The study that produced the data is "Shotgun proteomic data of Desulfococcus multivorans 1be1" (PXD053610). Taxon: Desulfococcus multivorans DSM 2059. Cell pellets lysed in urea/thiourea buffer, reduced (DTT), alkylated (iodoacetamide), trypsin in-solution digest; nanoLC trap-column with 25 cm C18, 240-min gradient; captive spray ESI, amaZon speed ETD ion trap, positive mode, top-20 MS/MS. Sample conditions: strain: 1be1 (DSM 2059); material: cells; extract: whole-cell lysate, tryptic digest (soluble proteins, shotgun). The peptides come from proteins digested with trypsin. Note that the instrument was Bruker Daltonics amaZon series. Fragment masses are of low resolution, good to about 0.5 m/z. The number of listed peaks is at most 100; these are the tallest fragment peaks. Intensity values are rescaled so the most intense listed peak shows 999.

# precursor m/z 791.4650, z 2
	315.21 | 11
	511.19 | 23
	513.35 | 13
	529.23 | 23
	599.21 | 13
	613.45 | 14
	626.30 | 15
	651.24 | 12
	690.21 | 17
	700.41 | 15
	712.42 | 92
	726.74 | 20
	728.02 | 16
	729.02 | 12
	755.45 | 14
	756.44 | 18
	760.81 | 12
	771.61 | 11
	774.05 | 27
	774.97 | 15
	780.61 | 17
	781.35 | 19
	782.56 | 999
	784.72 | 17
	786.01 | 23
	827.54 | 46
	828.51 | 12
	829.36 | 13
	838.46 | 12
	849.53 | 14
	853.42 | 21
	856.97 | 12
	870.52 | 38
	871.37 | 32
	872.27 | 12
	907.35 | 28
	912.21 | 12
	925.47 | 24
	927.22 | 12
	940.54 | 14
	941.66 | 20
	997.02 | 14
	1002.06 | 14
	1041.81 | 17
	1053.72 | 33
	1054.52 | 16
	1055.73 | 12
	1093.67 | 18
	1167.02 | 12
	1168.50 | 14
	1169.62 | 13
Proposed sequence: EKGVDLIDINLGPAK (prob. 99%)
Modifications: none
Formula: C70H120N18O23
Calculated mass: 1580.8774 Da
Mass error: +24.1 ppm
Bond coverage: 3 of 14
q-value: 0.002
Source protein: Dihydropteroate synthase DHPS (dsmv_0562, S7TF77)
Position in protein: 51-65
Organism: Desulfococcus multivorans
Residues the ladder does not order: E1-D5, I9-K15
Matched peaks: 511.19: b5-18, 529.23: b5, 712.42: y7, 782.56: prec-18^2+, 827.54: y8, 828.51: y8 isotope, 853.42: b8-17, 870.52: b8, 1053.72: y10, 1054.52: y10 isotope